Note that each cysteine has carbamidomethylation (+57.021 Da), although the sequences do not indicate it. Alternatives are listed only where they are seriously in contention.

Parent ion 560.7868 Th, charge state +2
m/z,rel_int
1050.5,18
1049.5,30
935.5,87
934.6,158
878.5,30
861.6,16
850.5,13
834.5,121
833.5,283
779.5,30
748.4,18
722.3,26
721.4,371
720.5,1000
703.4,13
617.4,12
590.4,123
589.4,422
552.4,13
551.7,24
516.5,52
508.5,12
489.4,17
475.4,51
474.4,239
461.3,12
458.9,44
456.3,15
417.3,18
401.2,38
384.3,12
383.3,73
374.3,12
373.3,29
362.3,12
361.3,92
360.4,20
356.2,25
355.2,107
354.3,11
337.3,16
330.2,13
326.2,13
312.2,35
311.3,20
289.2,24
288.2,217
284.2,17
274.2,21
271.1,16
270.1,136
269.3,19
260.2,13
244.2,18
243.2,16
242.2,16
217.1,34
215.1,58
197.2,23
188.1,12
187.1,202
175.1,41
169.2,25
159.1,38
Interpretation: ADTLMDLSVR [99%]
Modifications: none | Error: -0.3 ppm | Explained intensity: 82% | Bond coverage: 9 of 9 | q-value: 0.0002 | Neutral mass: 1119.559 Da | Order taken from the database: none
Explained peaks: 175.1 [y1], 274.2 [y2], 361.3 [y3], 474.4 [y4], 589.4 [y5], 720.5 [y6], 833.5 [y7], 934.6 [y8], 1049.5 [y9], 187.1 [b2], 288.2 [b3], 401.2 [b4], 458.9 [y8-H2O++], 169.2 [b2-H2O], 270.1 [b3-H2O], 383.3 [b4-H2O], 159.1 [a2], 373.3 [a4], 362.3 [y3 13C], 384.3 [b4-H2O 13C], 475.4 [y4 13C], 590.4 [y5 13C], 721.4 [y6 13C], 834.5 [y7 13C], 935.5 [y8 13C], 1050.5 [y9 13C]

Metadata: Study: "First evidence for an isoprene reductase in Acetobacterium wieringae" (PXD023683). Sample details: organism: enrichment culture (Acetobacterium wieringae and Comamonas sp.); material: cells; medium: H2/bicarbonate minimal medium; treatment: isoprene; time: 10 days. For digestion, trypsin was used. Fragmentation was carried out by HCD, with Orbitrap Fusion Lumos as the instrument. MS2 resolution: low (0.5 m/z tolerance).